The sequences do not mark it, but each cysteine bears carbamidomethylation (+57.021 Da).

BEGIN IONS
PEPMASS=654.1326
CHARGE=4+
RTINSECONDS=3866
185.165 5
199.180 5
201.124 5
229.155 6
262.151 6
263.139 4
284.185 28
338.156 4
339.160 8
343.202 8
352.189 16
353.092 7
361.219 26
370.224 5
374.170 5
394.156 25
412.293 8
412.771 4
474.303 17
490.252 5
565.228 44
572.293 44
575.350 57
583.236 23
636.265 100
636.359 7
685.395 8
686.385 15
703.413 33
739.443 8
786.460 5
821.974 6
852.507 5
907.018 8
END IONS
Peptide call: IGKLAQQLLSNEKFVAAVQTLVSR
Estimated confidence: very likely, 90%
PTMs: none
Calculated monoisotopic mass: 2612.5014 Da
Mass error: -0.0 ppm
Bond coverage: 7 of 23
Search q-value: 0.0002
Protein: Uncharacterized protein (MXAN_5816, Q1D070)
Protein positions: 74-97
Stretches of unproven order: I1-L4, A5-Q7, L8-V18, S23-R24
Matched peaks: y2 (262.151), y3 (361.219), y4 (474.303), y5 (575.350), y6 (703.413), b4 (412.293), b7 (739.443), b7(2+) (370.224), y3-H2O (343.202), y6-H2O (685.395), y6-NH3 (686.385)

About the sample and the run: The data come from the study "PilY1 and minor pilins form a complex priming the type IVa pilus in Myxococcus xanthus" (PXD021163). The sample comes from Myxococcus xanthus DK 1622. Proteolysis: trypsin. Acquired on Q Exactive.